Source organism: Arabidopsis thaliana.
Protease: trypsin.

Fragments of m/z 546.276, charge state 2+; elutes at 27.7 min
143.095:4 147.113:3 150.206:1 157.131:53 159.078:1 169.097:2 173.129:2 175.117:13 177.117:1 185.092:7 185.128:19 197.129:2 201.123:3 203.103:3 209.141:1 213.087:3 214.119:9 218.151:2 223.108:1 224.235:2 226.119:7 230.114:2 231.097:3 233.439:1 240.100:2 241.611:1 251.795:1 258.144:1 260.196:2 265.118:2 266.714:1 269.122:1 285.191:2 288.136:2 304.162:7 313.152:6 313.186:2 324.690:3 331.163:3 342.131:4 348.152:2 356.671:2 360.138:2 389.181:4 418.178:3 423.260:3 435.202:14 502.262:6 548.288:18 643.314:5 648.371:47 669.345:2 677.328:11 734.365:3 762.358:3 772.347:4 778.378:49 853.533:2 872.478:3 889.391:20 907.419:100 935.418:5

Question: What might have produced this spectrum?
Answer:
  AIETELMER 0.99

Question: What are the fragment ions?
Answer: a2 at 157.131; y1 at 175.117; b2 at 185.128; ET-CO internal at 203.103; ET-H2O internal at 213.087; ET internal at 231.097; y2 at 304.162; ETE-H2O internal at 342.131; ETE internal at 360.138; y3-NH3 at 418.178; y3 at 435.202; y4 at 548.288; y5 at 677.328; y6 at 778.378; y7 at 907.419

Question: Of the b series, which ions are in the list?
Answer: b2.

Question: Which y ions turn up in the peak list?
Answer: y1, y2, y3, y4, y5, y6 and y7.

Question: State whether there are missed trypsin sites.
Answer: No missed cleavages.

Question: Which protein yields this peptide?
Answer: Protein MAK16 homolog (At1g23280, F4I4Q1), residues 160 to 168 (shared; other genes: 2).